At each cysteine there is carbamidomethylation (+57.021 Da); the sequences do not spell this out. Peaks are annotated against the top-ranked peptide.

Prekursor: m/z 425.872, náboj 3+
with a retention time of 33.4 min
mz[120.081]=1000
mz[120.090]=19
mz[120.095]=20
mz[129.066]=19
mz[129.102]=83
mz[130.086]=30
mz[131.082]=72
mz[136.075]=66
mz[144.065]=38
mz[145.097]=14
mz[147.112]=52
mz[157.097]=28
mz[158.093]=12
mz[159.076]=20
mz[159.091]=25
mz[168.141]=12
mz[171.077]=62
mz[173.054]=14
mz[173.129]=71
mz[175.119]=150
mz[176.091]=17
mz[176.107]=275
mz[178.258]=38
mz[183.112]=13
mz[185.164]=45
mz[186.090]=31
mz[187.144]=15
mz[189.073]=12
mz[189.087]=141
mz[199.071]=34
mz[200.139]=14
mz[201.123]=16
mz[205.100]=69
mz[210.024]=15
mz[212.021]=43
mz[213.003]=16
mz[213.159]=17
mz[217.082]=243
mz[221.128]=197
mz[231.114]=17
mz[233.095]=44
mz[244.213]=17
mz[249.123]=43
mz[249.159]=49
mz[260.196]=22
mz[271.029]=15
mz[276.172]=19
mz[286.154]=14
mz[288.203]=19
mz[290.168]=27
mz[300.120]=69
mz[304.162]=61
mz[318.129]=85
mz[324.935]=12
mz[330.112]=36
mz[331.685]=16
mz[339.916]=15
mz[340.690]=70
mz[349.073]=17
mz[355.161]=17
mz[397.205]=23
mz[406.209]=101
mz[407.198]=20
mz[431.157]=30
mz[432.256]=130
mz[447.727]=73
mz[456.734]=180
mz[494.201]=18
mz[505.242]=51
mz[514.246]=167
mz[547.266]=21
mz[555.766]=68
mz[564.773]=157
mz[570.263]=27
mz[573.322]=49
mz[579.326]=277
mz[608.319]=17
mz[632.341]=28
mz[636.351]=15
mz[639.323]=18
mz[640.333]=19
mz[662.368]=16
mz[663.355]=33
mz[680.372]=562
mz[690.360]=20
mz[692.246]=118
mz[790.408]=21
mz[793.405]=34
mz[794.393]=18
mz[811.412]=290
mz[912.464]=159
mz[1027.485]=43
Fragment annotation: y1+ = 175.119 | y2+ = 304.162 | y3+ = 432.256 | y4+ = 579.326 | y4++ = 290.168 | y5+ = 680.372 | y5++ = 340.690 | y6+ = 811.412 | y6++ = 406.209 | y7+ = 912.464 | y7++ = 456.734 | y8+ = 1027.485 | y8++ = 514.246 | y9++ = 564.773 | b2+ = 249.123 | y1-NH3+ = 158.093 | y2-H2O+ = 286.154 | y5-H2O+ = 662.368 | y5-H2O++ = 331.685 | y6-H2O+ = 793.405 | y6-NH3+ = 794.393 | y6-H2O++ = 397.205 | y7-H2O++ = 447.727 | y8-H2O++ = 505.242 | y9-H2O++ = 555.766 | b2-H2O+ = 231.114 | a2+ = 221.128 | int(TD-CO) = 189.087 | int(TD-H2O) = 199.071 | int(TM-CO) = 205.100 | int(TD) = 217.082 | int(TM) = 233.095 | int(FK) = 276.172 | int(TDT-H2O) = 300.120 | int(TDT) = 318.129 | immonium F = 120.081
Matches:
1. FTDTMTFKER (0.99)
Modified residues: none
Intensity explained: 71%
Backbone bonds with an ion: 9 of 9
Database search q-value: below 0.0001
Source protein: UDP-glucuronosyltransferase 1A7 (Ugt1a7, Q6ZQM8)
Location: 198-207
Protein's organism: Mus musculus
Observed mass: 1274.594 Da
Order not shown by the fragments: none

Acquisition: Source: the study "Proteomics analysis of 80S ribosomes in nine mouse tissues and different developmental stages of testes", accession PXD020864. Organism: Mus musculus. Conditions of this sample: material: kidney; time: adult; extract: 80S ribosome (monosome) proteins. Digested with trypsin. Fragmentation: HCD; instrument: Orbitrap Fusion Lumos.